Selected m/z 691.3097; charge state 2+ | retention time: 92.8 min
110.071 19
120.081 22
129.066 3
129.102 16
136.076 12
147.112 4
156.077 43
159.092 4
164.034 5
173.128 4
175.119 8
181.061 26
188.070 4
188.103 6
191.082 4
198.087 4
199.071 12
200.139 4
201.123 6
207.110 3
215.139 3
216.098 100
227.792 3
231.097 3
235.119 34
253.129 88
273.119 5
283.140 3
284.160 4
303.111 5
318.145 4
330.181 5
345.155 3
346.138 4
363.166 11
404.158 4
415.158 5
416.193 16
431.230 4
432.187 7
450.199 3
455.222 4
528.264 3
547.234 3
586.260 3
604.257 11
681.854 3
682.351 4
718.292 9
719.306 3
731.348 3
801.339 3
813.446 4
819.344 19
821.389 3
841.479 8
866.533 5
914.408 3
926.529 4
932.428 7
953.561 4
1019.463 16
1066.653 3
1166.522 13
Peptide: SQFSLTNGMYPH
Certainty: 99%
Molecular formula: C61H88N16O19S; Monoisotopic mass: 1380.6132 Da; Mass error: -6.1 ppm; Explained intensity: 75%; Bond coverage: 10 of 11; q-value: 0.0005; Organism: Mus musculus; Specificity: one end was not made by the enzyme; Order not fixed by the main ion series: S1-Q2
Fragment annotation: 110.07 [H immonium], 120.08 [F immonium], 136.08 [Y immonium], 156.08 [y1], 173.13 [int SL-CO], 188.10 [a2], 198.09 [b2-H2O], 199.07 [b2-NH3], 201.12 [int SL], 215.14 [int LT], 216.10 [b2], 235.12 [y2-H2O], 253.13 [y2], 273.12 [int TNG], 303.11 [int NGM], 345.16 [b3-H2O], 346.14 [b3-NH3], 363.17 [b3], 404.16 [int TNGM], 416.19 [y3], 432.19 [b4-H2O], 450.20 [b4], 547.23 [y4], 604.26 [y5], 718.29 [y6], 801.34 [y7-H2O], 819.34 [y7], 914.41 [y8-H2O], 932.43 [y8], 1019.46 [y9], 1166.52 [y10]

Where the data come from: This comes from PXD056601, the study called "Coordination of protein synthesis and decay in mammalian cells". Species sampled: Mus musculus. Proteolytic enzyme: trypsin. Instrument: Orbitrap Exploris 480 (fragmentation by HCD).